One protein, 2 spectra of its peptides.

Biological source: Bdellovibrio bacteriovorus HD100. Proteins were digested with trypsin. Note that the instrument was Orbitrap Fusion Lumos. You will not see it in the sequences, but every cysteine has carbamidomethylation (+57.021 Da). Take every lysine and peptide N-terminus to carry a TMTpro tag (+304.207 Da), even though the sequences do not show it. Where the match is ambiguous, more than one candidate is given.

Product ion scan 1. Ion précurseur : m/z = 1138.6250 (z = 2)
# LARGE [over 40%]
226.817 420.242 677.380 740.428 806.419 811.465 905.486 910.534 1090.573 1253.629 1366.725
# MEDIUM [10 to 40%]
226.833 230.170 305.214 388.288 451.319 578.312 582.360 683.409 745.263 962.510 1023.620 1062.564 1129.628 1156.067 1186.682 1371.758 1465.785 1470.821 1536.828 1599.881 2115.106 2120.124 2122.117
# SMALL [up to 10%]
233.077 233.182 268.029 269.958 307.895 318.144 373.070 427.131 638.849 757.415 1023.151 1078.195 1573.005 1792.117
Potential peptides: {"DGTVEVGQYIVAGTMK": "high"}
Peak assignments: 305.214: intact tag, 420.242: b1, 451.319: y1, 578.312: b3, 582.360: y2, 677.380: b4, 683.409: y3, 740.428: y4, 806.419: b5, 811.465: y5, 905.486: b6, 910.534: y6, 962.510: b7, 1023.620: y7, 1090.573: b8, 1129.628: prec-H2O^2, 1186.682: y8, 1253.629: b9, 1366.725: b10, 1371.758: y10, 1465.785: b11, 1470.821: y11, 1536.828: b12, 1599.881: y12

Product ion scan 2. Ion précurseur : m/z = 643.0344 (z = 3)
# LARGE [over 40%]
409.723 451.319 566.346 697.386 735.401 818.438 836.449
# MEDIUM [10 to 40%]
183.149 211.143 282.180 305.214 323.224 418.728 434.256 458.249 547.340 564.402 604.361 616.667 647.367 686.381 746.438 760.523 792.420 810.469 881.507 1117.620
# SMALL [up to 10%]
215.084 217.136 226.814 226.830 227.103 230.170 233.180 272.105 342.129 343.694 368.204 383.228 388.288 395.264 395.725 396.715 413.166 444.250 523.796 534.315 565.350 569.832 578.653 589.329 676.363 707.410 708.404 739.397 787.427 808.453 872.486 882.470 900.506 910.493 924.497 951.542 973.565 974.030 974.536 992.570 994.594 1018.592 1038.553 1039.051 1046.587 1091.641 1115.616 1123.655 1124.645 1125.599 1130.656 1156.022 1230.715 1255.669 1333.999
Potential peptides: {"EIGMTPLALMDK": "high"}
Peak assignments: 183.149: PL-CO internal, 211.143: PL internal, 282.180: PLA internal, 305.214: intact tag, 383.228: TPLA internal, 395.264: PLAL internal, 434.256: b1, 451.319: y1, 547.340: b2, 566.346: y2, 604.361: b3, 697.386: y3, 707.410: a4, 735.401: b4, 808.453: a5, 810.469: y4, 818.438: b5-H2O, 836.449: b5, 881.507: y5, 994.594: y6, 1018.592: a7, 1046.587: b7, 1091.641: y7, 1117.620: b8, 1230.715: b9

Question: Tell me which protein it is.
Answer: Translation initiation factor IF-2 (infB, Q6MMS6).

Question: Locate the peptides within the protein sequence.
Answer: EIGMTPLALMDK (12-23), DGTVEVGQYIVAGTMK (669-684).

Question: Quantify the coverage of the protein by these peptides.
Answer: The covered part amounts to 28 of 975 residues (3%).